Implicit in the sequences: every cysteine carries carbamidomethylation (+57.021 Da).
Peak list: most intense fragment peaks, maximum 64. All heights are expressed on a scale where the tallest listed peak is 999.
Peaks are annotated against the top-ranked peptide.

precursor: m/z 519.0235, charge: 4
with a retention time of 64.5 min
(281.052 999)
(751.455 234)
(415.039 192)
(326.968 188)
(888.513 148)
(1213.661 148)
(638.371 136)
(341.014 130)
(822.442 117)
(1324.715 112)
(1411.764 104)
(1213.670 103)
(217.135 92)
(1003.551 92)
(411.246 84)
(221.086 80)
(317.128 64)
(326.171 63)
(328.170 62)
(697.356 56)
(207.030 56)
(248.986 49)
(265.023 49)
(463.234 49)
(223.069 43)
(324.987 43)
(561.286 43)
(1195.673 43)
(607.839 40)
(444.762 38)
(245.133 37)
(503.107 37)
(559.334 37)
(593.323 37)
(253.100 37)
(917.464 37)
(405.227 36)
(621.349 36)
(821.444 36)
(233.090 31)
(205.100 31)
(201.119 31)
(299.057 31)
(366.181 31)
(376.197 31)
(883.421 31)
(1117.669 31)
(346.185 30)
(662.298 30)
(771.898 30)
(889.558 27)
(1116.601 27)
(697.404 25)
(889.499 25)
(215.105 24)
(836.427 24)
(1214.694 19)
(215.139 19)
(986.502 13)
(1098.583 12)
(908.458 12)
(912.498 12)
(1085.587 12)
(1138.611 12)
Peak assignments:
y3 +HVR	411.246
y5 +NL	638.371
y6 +I	751.455
y7 +H	888.513
y7^2+	444.762
y8 +D	1003.551
y10 +PL	1213.670
y10^3+	405.227
y12 +PT	1411.764
y14^2+ +TM	822.442
b3 +GQM	317.128
b6 +ITM	662.298
y5-NH3	621.349
y8-NH3	986.502
y10-H2O	1195.673
int(PLD)	326.171
Top candidate: GQMITMPTPLDHINLHVR
Confidence: confident, 99%
Calculated mass: 2072.0659 Da
Bond coverage: 9 of 17
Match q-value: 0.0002
Measured neutral mass: 2072.065 Da

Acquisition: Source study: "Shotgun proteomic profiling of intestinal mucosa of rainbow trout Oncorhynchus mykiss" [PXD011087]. Organism of origin: Oncorhynchus mykiss. Digestion of the proteins employed trypsin. Tandem mass spectra were obtained on TripleTOF 5600.